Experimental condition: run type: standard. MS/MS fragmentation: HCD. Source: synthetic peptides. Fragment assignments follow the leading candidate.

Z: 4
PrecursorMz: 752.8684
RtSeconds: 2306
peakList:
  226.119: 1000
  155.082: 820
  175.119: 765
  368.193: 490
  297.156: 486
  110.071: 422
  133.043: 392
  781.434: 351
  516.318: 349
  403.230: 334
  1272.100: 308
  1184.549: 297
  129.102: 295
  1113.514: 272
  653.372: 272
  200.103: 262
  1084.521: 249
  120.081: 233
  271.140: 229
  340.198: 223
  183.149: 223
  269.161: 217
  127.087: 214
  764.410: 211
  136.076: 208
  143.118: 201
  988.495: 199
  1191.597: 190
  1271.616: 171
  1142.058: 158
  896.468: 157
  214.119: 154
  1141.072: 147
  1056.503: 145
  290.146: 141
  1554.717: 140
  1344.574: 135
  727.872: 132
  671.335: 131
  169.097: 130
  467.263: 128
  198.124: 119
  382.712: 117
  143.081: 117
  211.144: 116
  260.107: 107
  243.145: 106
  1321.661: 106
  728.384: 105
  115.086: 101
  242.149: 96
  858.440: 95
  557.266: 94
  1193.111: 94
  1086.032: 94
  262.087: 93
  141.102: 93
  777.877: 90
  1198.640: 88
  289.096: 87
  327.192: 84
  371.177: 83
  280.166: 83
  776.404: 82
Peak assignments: 175.119 y1+ | 290.146 y2+ | 403.230 y3+ | 516.318 y4+ | 653.372 y5+ | 327.192 y5++ | 781.434 y6+ | 896.468 y7+ | 1113.514 y9+ | 557.266 y9++ | 1184.549 y10+ | 1344.574 y11+ | 1554.717 y13+ | 1084.521 y19++ | 1141.072 y20++ | 1191.597 y21++ | 1271.616 y22++ | 155.082 b2+ | 226.119 b3+ | 297.156 b4+ | 368.193 b5+ | 467.263 b6+ | 1056.503 b12+ | 671.335 b14++ | 727.872 b15++ | 776.404 b16++ | 764.410 y6-NH3+ | 382.712 y6-NH3++ | 127.087 a2+ | 198.124 a3+ | 269.161 a4+ | 340.198 a5+ | 115.086 int. AA-CO | 143.081 int. AA | 183.149 int. IP-CO | 200.103 int. GAA | 211.144 int. IP | 214.119 int. AAA | 242.149 int. AAV | 260.107 int. VC(cam) | 262.087 int. C(cam)T | 271.140 int. GAAA | 289.096 int. C(cam)AG | 371.177 int. PLC(cam) | 110.071 immonium H | 133.043 immonium C(cam)
Top candidate: PGAAAVC(cam)TLGGTREIPLC(cam)AGC(cam)DQHILDR, probability 99%
PTMs: carbamidomethylation on C7, carbamidomethylation on C18 and carbamidomethylation on C21; Neutral mass: 3007.444 Da; Stretches of unproven order: P1-G2, G10-T12, R13-E14, G20-C21